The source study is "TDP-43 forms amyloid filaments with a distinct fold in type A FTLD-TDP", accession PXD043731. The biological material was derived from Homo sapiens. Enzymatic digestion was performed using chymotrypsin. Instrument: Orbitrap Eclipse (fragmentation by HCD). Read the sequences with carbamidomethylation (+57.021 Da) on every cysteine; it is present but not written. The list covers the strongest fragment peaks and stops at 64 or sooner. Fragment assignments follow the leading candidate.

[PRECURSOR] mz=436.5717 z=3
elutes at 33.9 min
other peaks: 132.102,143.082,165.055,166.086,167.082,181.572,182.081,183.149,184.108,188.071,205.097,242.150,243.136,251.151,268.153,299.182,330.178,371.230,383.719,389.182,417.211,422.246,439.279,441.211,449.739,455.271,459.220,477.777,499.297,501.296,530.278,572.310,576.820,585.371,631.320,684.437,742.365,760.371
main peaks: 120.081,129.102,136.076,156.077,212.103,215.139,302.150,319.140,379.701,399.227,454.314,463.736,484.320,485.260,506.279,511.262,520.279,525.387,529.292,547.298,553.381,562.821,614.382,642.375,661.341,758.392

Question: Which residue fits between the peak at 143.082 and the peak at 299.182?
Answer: Spacing 156.100 -> arginine (R), residue mass 156.101.

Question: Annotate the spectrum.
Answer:
y1 +H 156.077
y6++ 399.227
b2 +AA 143.082
b3 +R 299.182
b5 +PD 511.262
b7++ +VR 383.719
b8++ +C 463.736
b9++ +I 520.279
b10++ +I 576.820
y2-H2O 251.151

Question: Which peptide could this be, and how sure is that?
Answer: AARPDVRCIIH, confident, 99%

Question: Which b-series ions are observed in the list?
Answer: b2, b3, b5, b7, b8, b9 and b10.

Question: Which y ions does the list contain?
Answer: y1 and y6.